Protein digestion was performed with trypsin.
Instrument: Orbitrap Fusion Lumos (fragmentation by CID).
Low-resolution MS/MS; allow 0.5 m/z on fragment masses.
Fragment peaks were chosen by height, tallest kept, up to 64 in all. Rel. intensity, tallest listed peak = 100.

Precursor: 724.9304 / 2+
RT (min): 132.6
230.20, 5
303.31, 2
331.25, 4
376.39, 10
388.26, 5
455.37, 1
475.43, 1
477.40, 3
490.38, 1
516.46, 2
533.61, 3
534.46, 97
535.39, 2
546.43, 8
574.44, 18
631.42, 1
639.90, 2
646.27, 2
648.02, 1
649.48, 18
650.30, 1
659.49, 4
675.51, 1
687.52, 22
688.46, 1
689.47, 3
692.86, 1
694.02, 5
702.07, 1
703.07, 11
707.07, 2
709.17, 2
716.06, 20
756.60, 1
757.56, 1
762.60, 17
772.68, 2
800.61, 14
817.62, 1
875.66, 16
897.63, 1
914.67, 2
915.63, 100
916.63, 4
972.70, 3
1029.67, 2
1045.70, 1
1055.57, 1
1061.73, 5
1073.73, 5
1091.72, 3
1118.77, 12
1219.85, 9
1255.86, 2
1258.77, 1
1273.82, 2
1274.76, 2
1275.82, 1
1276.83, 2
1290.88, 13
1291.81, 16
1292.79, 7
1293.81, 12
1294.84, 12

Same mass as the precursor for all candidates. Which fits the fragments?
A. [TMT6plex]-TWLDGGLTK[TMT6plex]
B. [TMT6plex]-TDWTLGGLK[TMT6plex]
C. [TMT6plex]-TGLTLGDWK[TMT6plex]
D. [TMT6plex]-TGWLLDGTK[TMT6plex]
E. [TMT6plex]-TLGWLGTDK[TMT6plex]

(D)

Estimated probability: 0.99
Peak labels: {"b1": 331.25, "y1": 376.39, "b2": 388.26, "y2": 477.40, "y3-H2O": 516.46, "y3": 534.46, "y3 isotope": 535.39, "a3": 546.43, "b3": 574.44, "y4": 649.48, "y4 isotope": 650.30, "a4": 659.49, "b4": 687.52, "b4 isotope": 688.46, "p-H2O++": 716.06, "y5": 762.60, "a5": 772.68, "b5": 800.61, "y6": 875.66, "b6": 915.63, "b6 isotope": 916.63, "b7": 972.70, "y7": 1061.73, "b8": 1073.73, "y8": 1118.77}